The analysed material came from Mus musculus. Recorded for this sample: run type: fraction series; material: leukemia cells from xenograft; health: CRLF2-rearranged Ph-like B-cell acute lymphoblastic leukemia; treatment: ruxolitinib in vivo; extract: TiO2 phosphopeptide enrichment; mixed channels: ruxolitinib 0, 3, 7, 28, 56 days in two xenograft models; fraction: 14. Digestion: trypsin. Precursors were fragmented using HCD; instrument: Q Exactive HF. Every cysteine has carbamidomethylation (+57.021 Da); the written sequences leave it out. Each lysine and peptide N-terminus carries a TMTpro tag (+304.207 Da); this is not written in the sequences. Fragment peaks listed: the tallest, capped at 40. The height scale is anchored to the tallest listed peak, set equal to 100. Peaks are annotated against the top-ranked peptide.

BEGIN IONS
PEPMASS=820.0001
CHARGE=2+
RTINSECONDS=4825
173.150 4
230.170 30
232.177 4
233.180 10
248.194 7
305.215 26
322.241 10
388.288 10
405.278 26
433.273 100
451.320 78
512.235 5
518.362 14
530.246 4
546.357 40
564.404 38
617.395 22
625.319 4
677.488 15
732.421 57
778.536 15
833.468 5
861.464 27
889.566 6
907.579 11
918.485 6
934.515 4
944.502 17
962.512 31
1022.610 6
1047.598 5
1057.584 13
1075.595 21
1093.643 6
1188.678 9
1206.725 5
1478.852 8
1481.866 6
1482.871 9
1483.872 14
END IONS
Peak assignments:
* 305.215 = cleaved tag
* 405.278 = a1
* 433.273 = b1
* 451.320 = y1
* 518.362 = a2
* 546.357 = b2
* 564.404 = y2
* 617.395 = b3
* 677.488 = y3
* 732.421 = b4
* 778.536 = y4
* 833.468 = a5
* 861.464 = b5
* 889.566 = y5-H2O
* 907.579 = y5
* 934.515 = a6
* 944.502 = b6-H2O
* 962.512 = b6
* 1022.610 = y6
* 1047.598 = a7
* 1057.584 = b7-H2O
* 1075.595 = b7
* 1093.643 = y7
* 1188.678 = b8
* 1206.725 = y8
Proposed sequence: QLADETLLK (prob. 99%)
PTMs: only the fixed ones
Explained intensity: 82%
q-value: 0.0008
From protein: Lamin-B1 (Lmnb1, P14733)
Location: 184-192
Observed mass: 1637.986 Da